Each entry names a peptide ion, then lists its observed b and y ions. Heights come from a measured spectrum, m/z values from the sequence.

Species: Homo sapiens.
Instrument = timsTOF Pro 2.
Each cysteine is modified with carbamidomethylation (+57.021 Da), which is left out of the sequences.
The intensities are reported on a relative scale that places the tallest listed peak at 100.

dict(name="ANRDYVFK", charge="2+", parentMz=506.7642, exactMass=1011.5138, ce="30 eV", msms={294.181: (8, "y2"), 457.215: (14, "b4"), 556.313: (34, "y4"), 620.279: (33, "b5"), 719.347: (100, "b6"), 827.441: (24, "y6"), 866.416: (33, "b7")})

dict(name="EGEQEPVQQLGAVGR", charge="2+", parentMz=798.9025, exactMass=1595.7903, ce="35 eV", msms={232.140: (53, "y2"), 331.209: (85, "y3"), 402.246: (56, "y4"), 444.173: (33, "b4"), 459.267: (81, "y5"), 572.352: (13, "y6"), 573.215: (100, "b5"), 670.268: (61, "b6"), 700.410: (37, "y7"), 769.336: (28, "b7"), 828.469: (71, "y8"), 897.395: (27, "b8"), 927.537: (61, "y9"), 1024.590: (84, "y10"), 1138.537: (12, "b10"), 1153.632: (12, "y11"), 1365.664: (54, "b13"), 1422.686: (32, "b14")})

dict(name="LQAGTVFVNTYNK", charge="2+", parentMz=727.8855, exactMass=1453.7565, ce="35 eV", msms={242.150: (35, "b2"), 261.156: (50, "y2"), 313.187: (8, "b3"), 370.208: (65, "b4"), 424.219: (30, "y3"), 525.267: (45, "y4"), 570.325: (8, "b6"), 639.310: (42, "y5"), 738.378: (28, "y6"), 816.461: (31, "b8"), 885.446: (100, "y7"), 930.504: (18, "b9"), 984.515: (67, "y8"), 1031.552: (22, "b10"), 1085.563: (54, "y9"), 1142.584: (52, "y10"), 1213.621: (95, "y11")})

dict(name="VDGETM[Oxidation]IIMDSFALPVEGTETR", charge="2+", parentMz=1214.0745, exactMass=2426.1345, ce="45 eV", msms={401.167: (76, "b4"), 405.209: (85, "y3"), 563.278: (15, "y5"), 649.250: (33, "b6"), 692.321: (37, "y6"), 762.334: (13, "b7"), 875.418: (60, "b8"), 888.442: (100, "y8"), 1001.526: (60, "y9"), 1006.458: (30, "b9"), 1072.563: (33, "y10"), 1121.485: (37, "b10"), 1208.517: (12, "b11"), 1219.632: (70, "y11"), 1306.664: (31, "y12"), 1421.691: (55, "y13"), 1426.623: (65, "b13"), 1539.707: (12, "b14"), 1665.815: (73, "y15")})

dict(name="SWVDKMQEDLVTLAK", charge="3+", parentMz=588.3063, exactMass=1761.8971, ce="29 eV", msms={274.119: (41, "b2"), 331.234: (16, "y3"), 373.187: (23, "b3"), 432.282: (13, "y4"), 531.350: (14, "y5"), 560.242: (27, "b9^2"), 574.305: (16, "y10^2"), 616.784: (19, "b10^2"), 638.352: (9, "y11^2"), 644.434: (12, "y6"), 695.866: (20, "y12^2"), 745.400: (100, "y13^2"), 747.349: (7, "b6"), 759.461: (20, "y7"), 773.385: (19, "b13^2"), 838.440: (18, "y14^2"), 875.408: (14, "b7"), 888.504: (18, "y8"), 1004.451: (11, "b8"), 1016.562: (12, "y9"), 1147.603: (10, "y10")})

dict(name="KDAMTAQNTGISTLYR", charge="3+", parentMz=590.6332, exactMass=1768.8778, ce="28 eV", msms={315.166: (37, "b3"), 338.182: (41, "y2"), 446.207: (15, "b4"), 451.266: (13, "y3"), 481.224: (49, "b9^2"), 509.735: (48, "b10^2"), 547.254: (62, "b5"), 552.314: (15, "y4"), 566.277: (50, "b11^2"), 576.804: (33, "y10^2"), 618.292: (29, "b6"), 639.346: (100, "y5"), 746.350: (14, "b7"), 752.430: (13, "y6"), 809.452: (74, "y7"), 860.393: (16, "b8"), 910.499: (38, "y8"), 961.441: (26, "b9"), 1018.462: (18, "b10"), 1024.542: (22, "y9")})